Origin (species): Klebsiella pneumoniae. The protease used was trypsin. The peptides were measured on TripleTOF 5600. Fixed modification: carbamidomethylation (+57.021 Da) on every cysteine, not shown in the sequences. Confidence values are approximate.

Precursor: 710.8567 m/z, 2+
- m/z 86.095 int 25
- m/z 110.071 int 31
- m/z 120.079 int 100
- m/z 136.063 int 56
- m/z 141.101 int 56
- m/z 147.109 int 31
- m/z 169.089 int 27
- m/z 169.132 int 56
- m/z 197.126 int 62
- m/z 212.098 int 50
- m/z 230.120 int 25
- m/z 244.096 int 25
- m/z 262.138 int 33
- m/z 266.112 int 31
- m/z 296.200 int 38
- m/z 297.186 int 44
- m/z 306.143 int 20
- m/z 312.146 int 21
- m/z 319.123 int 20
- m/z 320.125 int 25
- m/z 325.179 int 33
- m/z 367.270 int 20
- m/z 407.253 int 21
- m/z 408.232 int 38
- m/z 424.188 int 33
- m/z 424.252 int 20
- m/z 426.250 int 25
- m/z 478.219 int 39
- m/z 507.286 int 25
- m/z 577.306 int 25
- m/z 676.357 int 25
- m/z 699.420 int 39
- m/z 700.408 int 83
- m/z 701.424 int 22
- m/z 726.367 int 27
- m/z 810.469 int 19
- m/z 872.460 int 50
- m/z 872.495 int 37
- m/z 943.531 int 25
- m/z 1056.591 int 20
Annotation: 120.079 is imm. F | 872.460 is y8 | 478.219 is y4 | 262.138 is y2 | 320.125 is b3 | 676.357 is y6
Top hit: DGFTQPVVVSEDK (0.90)
PTMs: none | Molecular formula: C62H97N15O23 | Monoisotopic mass: 1419.6882 Da | Precursor mass error: +7.5 ppm | Explained intensity: 19% | Backbone bonds with an ion: 5 of 12 | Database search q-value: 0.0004 | Observed mass: 1419.699 Da | Residues whose order the peaks leave open: D1-F3, T4-Q5, P6-V7, S10-E11, D12-K13